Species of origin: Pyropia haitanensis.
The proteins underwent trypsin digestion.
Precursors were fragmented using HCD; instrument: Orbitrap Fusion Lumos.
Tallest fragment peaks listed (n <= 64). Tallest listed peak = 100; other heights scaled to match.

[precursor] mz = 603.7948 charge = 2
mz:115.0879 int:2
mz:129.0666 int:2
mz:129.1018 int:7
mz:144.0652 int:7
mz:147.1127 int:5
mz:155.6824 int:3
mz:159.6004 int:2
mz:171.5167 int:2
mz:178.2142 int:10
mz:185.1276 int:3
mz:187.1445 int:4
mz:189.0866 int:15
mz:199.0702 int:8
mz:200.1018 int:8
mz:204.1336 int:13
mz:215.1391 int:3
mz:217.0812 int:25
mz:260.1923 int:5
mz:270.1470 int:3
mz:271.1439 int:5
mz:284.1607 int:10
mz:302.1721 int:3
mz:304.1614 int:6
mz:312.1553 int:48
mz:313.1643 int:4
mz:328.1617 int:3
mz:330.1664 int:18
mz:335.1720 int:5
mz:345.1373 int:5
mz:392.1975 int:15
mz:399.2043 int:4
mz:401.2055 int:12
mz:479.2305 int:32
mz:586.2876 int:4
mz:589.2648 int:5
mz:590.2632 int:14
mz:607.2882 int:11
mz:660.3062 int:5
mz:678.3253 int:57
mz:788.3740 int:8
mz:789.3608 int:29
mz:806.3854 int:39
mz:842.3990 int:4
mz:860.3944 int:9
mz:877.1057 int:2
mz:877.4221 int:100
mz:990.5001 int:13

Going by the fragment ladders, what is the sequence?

Since the precursor at m/z 603.7948 has charge 2+, its neutral mass is 1205.575 Da.

y ions in order from the C-terminus, measured from water plus a proton (19.018):
y1 147.1127: +128.0949 = K
y2 204.1336: +57.0209 = G
y3 335.1720: +131.0384 = M
y4 392.1975: +57.0255 = G
y5 479.2305: +87.0330 = S
y6 607.2882: +128.0577 = Q
y7 678.3253: +71.0371 = A
y8 806.3854: +128.0601 = Q
y9 877.4221: +71.0367 = A
y10 990.5001: +113.0780 = L/I
Intact peptide (MH+) less the final y ion: 216.08 = maybe C + L/I, or D + T, or E + S; order not shown

b ladder from the N-terminus, baseline proton = 1.007:
b2 217.0812: +216.0739 = maybe C + L/I, or D + T, or E + S; order not shown
b3 330.1664: +113.0852 = L/I
b4 401.2055: +71.0391 = A

Partial sequence: [gap 216.0739]LAQAQSGMGK. Any L could be I.

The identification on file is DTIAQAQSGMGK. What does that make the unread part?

216.0739 Da is DT, whose residues add up to 216.075.
Calculated mass 1205.571 Da; observed 1205.575 Da.

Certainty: near certain, 99%
Peak annotations: y1-H2O at 129.1018 | y1 at 147.1127 | int(IA) at 185.1276 | int(TI-CO) at 187.1445 | a2 at 189.0866 | b2-H2O at 199.0702 | int(AQ) at 200.1018 | y2 at 204.1336 | int(TI) at 215.1391 | b2 at 217.0812 | a3 at 302.1721 | b3-H2O at 312.1553 | int(QAQ) at 328.1617 | b3 at 330.1664 | y3 at 335.1720 | y4 at 392.1975 | b4 at 401.2055 | y5 at 479.2305 | y6-NH3 at 590.2632 | y6 at 607.2882 | y7-H2O at 660.3062 | y7 at 678.3253 | y8-H2O at 788.3740 | y8-NH3 at 789.3608 | y8 at 806.3854 | y9-NH3 at 860.3944 | y9 at 877.4221 | y10 at 990.5001